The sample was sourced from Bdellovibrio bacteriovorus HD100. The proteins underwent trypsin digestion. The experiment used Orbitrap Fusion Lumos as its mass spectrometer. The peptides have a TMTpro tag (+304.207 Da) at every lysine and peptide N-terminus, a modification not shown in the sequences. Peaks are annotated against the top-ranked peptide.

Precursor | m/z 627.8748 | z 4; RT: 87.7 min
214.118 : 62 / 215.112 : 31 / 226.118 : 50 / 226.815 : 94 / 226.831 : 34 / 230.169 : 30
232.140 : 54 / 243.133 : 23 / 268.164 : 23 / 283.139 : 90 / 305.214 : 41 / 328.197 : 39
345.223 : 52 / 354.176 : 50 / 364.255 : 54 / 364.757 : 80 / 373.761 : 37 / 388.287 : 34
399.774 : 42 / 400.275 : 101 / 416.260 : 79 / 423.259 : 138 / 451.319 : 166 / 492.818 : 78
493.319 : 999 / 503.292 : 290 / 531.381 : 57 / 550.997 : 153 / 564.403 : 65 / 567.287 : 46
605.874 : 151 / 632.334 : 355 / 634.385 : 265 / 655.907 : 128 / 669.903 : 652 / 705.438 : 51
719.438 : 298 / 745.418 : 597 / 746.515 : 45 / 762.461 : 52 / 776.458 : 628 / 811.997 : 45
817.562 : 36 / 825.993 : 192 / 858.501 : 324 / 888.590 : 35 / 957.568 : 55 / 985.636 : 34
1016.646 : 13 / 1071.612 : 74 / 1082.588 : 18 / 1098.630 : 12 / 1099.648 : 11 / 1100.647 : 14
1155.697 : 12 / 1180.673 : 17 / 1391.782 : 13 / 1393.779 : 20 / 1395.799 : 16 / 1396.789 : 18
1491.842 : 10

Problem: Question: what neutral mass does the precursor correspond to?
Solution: The m/z less the proton mass (1.00728), all multiplied by 4, is 2507.470 Da.

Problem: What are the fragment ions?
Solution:
493.319 → b3++
669.903 → b7++
776.458 → b9++
745.418 → y7+
632.334 → y6+
858.501 → y8+
719.438 → b8++
503.292 → y5+
634.385 → b6++
825.993 → b10++
605.874 → b5++
283.139 → PQG internal
416.260 → y4+
1071.612 → y10+
214.118 → VN internal
957.568 → y9+
232.140 → y2+
345.223 → y3+
226.118 → PQ internal
354.176 → PQGA internal
567.287 → PQGAVN internal
305.214 → tag ion
328.197 → y3-NH3+
985.636 → b3+
215.112 → y2-NH3+
243.133 → LE internal

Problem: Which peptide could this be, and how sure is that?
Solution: TFKPQGAVNVILESALGR 99%

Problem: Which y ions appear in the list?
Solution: y2, y3, y4, y5, y6, y7, y8, y9 and y10.

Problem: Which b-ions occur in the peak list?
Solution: b3, b5, b6, b7, b8, b9 and b10.

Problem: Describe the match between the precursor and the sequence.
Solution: Calculated m/z: 627.8753; error: -0.8 ppm.